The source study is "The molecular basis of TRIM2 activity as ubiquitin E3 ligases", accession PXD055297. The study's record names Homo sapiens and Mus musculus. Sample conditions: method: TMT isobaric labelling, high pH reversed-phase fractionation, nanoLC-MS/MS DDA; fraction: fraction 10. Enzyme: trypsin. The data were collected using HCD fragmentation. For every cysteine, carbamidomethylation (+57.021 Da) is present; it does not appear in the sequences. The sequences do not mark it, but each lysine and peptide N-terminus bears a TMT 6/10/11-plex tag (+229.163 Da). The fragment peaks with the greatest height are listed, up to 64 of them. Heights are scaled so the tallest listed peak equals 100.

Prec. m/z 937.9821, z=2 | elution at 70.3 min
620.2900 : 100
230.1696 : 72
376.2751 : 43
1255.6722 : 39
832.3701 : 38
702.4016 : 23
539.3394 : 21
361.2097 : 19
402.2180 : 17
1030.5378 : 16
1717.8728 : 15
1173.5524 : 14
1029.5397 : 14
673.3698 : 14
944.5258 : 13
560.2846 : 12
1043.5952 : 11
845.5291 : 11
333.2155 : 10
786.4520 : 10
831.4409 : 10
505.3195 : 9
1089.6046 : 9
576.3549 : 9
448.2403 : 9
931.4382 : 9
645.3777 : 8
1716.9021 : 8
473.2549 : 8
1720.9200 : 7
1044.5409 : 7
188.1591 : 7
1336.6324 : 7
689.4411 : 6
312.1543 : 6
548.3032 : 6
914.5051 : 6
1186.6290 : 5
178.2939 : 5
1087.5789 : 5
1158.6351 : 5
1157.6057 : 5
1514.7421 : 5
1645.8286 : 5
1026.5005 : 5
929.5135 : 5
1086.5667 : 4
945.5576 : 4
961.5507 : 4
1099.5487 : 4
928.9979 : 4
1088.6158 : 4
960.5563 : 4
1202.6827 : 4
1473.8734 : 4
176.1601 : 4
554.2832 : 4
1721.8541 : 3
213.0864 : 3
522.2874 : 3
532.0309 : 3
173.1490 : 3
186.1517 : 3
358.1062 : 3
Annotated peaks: 376.2751 y(1), 539.3394 y(2), 702.4016 y(3), 831.4409 y(4), 944.5258 y(5), 1043.5952 y(6), 1158.6351 y(7), 1255.6722 y(8), 1514.7421 y(11), 361.2097 b(1), 448.2403 b(2), 620.2900 b(4), 832.3701 b(6), 931.4382 b(7), 1173.5524 b(9), 1336.6324 b(10), 1026.5005 b(8)-18, 333.2155 a(1), 213.0864 int(DP), 312.1543 int(PDV), 554.2832 int(PDVLE), 230.1696 intact tag
Peptide call: MSGDPDVLEYYK 99%
Chemical formula: C79[13C]8H133N15[15N]2O26S
Calculated monoisotopic mass: 1873.9537 Da
Intensity explained: 62%
Bonds covered: 10 of 11
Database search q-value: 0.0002
Measured neutral mass: 1873.950 Da
Order not fixed by the main ion series: G3-D4
Further peaks fit a co-eluting peptide: GDASLLQDGVLAEK (2+, m/z 937.54): 402.2180 b(2), 473.2549 b(3), 505.3195 y(2), 560.2846 b(4), 576.3549 y(3), 673.3698 b(5), 689.4411 y(4), 786.4520 b(6), 845.5291 y(6), 960.5563 y(7), 1029.5397 b(8), 1086.5667 b(9), 1088.6158 y(8)